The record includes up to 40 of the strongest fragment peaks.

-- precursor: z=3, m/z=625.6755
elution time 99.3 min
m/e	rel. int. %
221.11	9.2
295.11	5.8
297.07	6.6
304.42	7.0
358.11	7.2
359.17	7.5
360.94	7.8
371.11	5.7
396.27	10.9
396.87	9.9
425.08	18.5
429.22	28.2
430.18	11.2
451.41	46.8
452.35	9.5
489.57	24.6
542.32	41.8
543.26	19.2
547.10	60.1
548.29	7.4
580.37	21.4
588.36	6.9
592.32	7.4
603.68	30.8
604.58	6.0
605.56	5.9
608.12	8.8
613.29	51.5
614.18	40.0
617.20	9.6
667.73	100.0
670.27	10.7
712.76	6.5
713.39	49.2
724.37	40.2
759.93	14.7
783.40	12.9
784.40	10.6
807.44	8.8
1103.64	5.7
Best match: [Acetyl]-ADEALAGLDEGALRK[TMTpro]
Estimated probability: 0.99
Mods: acetylation on the N-terminus and a TMTpro tag on K15
Formula: C74[13C]7H136N20[15N]2O28
Monoisotopic mass: 1874.0070 Da
Error: -1.2 ppm
Share of listed intensity explained: 72%
Backbone bonds with an ion: 13 of 14
Source protein: Smoothelin (SMTN, P53814)
Location: 2-16
Neutral mass: 1874.005 Da
Residues whose order the peaks leave open: D2-E3
Marked peaks: 304.42 y(2)^2+, 358.11 b(3), 360.94 y(3)^2+, 396.27 y(4)^2+, 425.08 y(5)^2+, 429.22 b(4), 430.18 b(4) isotope, 451.41 y(1), 452.35 y(1) isotope, 489.57 y(6)^2+, 542.32 b(5), 543.26 b(5) isotope, 547.10 y(7)^2+, 588.36 y(14)^3+, 603.68 y(8)^2+, 613.29 b(6), 667.73 y(10)^2+, 670.27 b(7), 712.76 b(14)^2+, 724.37 y(11)^2+, 759.93 y(12)^2+, 783.40 b(8)

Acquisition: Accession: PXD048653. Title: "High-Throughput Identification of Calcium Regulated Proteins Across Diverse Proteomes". Taxonomy: Homo sapiens. The sample: strain: HEK293T; material: cell lysate, soluble fraction after heating; treatment: thermal gradient 42-62 °C (PISA); fraction: 3. The sample was digested using trypsin. The peptide ions were fragmented by CID; the mass spectrometer was Orbitrap Eclipse. Fragments were measured at unit resolution, so match them within 0.5 m/z.